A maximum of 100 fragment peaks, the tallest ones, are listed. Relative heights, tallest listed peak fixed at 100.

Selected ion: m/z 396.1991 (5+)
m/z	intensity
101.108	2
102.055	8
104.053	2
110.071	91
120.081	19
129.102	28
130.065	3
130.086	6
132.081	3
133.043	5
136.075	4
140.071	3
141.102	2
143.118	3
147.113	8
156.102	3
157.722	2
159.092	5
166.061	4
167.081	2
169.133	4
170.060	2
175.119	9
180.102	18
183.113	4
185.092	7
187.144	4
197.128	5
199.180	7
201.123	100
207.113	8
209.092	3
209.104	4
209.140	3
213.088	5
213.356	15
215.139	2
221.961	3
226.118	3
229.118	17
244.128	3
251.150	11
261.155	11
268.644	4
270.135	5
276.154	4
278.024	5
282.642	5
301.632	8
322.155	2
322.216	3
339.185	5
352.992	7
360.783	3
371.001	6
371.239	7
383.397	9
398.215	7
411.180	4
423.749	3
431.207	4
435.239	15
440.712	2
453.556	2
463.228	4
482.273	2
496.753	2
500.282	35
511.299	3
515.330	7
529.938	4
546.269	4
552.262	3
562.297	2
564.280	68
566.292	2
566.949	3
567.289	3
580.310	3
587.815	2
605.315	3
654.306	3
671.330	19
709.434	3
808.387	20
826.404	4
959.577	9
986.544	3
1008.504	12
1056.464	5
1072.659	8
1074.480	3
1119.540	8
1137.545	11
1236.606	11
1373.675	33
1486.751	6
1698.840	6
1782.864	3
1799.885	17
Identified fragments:
y1 +K	147.113
y2 +N	261.155
y3 +H	398.215
y4 +L	511.299
y5 +C(+57.02)	671.330
y6 +H	808.387
y6^3	270.135
y8 +SL	1008.504
y9 +E	1137.545
y10 +V	1236.606
y11 +H	1373.675
y12 +L	1486.751
y13^3 +T	529.938
y1-H2O	129.102
y1-NH3	130.086
y2-NH3	244.128
y5-NH3	654.306
y9-H2O	1119.540
y15-CH4SO	1799.885
b2-CH4SO	197.128
p-CH4SO^5	383.397
internal LHC(+57.02)	411.180
imm K	101.108
imm E	102.055
imm M	104.053
imm H	110.071
imm C(cam)	133.043
Interpretation: LM(+15.99)ETLHVESLHC(+57.02)LHNK
P(correct): 0.99
Bond coverage: 12 of 15 | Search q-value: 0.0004 | From protein: Alpha-2-antiplasmin isoform X1 (serpinf2.L, A0A1L8HD88) | Position in protein: 265-280 | Neutral mass: 1975.959 Da

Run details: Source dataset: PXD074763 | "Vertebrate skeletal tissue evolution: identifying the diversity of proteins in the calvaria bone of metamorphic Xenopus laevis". The sample was taken from Xenopus laevis. Sample details: material: calvaria bone (frontoparietal); time: stage NF60 (metamorphic tadpole). Digest: trypsin. MS/MS acquired on Q Exactive HF-X. The peak lists were processed by MaxQuant, which moves fragments of known charge to their 1+ m/z.